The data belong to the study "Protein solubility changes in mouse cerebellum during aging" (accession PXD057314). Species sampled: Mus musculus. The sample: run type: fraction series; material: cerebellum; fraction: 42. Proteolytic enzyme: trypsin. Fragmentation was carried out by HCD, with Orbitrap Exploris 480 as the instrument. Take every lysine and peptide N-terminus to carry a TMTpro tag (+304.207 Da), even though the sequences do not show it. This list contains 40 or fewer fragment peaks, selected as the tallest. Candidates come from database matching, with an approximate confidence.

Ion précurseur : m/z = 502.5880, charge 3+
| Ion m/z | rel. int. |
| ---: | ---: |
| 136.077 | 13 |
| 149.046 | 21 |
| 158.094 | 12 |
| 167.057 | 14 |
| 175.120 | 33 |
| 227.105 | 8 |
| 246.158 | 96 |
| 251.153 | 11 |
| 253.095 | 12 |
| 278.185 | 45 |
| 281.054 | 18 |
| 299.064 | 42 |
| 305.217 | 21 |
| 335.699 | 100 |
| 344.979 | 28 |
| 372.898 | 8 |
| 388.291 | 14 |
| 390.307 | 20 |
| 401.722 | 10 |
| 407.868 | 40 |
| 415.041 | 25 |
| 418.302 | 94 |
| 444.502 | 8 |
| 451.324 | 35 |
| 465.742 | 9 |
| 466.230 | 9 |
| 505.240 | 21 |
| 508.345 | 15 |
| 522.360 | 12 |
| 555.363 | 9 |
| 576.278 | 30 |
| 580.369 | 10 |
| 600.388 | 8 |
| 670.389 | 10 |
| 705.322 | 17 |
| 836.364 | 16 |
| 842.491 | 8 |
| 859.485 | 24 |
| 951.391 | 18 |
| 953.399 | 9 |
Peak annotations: 175.120 = y1, 246.158 = y2, 505.240 = y5, 576.278 = y6, 705.322 = y7, 836.364 = y8, 951.391 = y9, 418.302 = b1, 555.363 = b2, 278.185 = b2++, 670.389 = b3, 335.699 = b3++, 465.742 = b5++, 158.094 = y1-NH3, 390.307 = a1, 253.095 = internal HD, 305.217 = cleaved tag
Candidate peptides:
#1 LHDMEASGDAR [0.99]
Molecular formula: C55[13C]7H101N17[15N]2O22S
Precursor error: +10.4 ppm
Share of listed intensity explained: 59%
Cleavages seen: 8 of 10
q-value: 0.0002
Species: Mus musculus